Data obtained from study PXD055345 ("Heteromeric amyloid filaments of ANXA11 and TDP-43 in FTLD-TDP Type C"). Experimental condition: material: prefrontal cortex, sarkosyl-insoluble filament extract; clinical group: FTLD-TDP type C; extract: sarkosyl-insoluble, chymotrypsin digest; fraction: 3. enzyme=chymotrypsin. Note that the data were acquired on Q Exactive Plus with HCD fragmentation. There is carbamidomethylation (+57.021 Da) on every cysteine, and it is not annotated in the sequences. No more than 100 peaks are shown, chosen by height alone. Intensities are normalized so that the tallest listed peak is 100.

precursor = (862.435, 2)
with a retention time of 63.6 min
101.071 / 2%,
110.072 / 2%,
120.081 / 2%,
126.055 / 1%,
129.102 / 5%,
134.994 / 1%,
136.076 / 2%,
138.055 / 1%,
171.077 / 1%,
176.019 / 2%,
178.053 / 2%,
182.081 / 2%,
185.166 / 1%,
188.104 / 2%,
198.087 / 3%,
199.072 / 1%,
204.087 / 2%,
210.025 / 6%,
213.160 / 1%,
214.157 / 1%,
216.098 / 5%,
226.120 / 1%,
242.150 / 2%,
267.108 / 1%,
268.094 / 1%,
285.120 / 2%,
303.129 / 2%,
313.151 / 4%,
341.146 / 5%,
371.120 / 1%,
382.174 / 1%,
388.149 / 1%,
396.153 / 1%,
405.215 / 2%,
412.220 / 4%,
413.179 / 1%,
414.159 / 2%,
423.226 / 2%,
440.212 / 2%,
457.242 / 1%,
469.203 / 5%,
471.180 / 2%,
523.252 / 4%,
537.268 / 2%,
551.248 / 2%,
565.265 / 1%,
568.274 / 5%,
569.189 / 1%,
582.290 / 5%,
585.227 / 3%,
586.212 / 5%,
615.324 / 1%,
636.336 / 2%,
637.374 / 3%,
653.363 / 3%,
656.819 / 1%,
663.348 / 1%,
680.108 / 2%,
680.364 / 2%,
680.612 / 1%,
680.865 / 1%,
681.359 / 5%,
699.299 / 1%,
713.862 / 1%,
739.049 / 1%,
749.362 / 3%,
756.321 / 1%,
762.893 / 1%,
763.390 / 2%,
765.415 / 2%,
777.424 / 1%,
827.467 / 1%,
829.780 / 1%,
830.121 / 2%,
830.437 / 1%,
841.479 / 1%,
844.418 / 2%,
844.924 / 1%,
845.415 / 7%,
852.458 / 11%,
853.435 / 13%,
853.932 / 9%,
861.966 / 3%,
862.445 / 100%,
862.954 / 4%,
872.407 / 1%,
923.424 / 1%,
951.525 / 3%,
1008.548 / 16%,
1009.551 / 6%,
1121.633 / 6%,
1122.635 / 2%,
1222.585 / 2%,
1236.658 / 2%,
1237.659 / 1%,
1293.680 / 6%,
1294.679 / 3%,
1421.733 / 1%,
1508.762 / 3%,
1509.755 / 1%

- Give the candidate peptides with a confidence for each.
  QSSQGDIGVSQSRLVY
Match confidence: secure

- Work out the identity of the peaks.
  a1 101.071
immonium Y 136.076
y1 182.081
int(LV-CO) 185.166
a2 188.104
b2-H2O 198.087
b2-NH3 199.072
int(LV) 213.160
b2 216.098
b3-H2O 285.120
b3 303.129
int(SQGD) 388.149
b4-H2O 413.179
b4-NH3 414.159
b5-NH3 471.180
b6-H2O 585.227
b6-NH3 586.212
y5 637.374
b13-H2O++ 656.819
b7-NH3 699.299
b8-NH3 756.321
b15-H2O++ 762.893
b15-NH3++ 763.390
a9 844.418
y7 852.458
precursor-H2O++ 853.435
precursor-H2O++ isotope 853.932
b9 872.407
y8 951.525
y9 1008.548
y9 isotope 1009.551
y10 1121.633
y10 isotope 1122.635
y11 1236.658
y11 isotope 1237.659
y12 1293.680
y12 isotope 1294.679
y13 1421.733
y14 1508.762
y14 isotope 1509.755

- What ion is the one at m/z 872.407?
  The m/z 872.407 peak is b9, meaning the first 9 residues (QSSQGDIGV), charge 1+.

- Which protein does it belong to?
  Protein TANC2 (TANC2, Q9HCD6), residues 1645 to 1660.